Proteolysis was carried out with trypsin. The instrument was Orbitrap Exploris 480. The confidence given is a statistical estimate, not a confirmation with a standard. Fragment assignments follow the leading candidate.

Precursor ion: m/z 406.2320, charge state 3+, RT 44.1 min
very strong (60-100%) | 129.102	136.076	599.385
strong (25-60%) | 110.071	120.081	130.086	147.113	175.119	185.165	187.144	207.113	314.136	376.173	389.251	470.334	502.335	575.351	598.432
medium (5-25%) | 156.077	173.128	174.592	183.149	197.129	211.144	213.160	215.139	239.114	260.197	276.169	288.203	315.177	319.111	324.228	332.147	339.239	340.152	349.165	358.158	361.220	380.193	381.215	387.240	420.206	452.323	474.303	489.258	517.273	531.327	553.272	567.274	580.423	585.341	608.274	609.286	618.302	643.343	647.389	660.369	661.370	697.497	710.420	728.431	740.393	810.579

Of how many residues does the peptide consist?
Number of residues: 10.

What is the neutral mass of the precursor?
1215.674 Da, found by subtracting 1.00728 from the m/z and multiplying the difference by 3.

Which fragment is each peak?
175.119 is y1 +R, 276.169 is y2 +T, 389.251 is y3 +I, 502.335 is y4 +L, 599.385 is y5 +P, 728.431 is y6 +E, 239.114 is b2 +HT, 376.173 is b3 +H, 489.258 is b4 +I, 618.302 is b5 +E, 710.420 is y6-H2O, 358.158 is b3-H2O, 324.228 is internal-PLI, 380.193 is internal-HIE, 110.071 is Imm-H

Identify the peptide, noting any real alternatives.
HTHIEPLITR - 0.99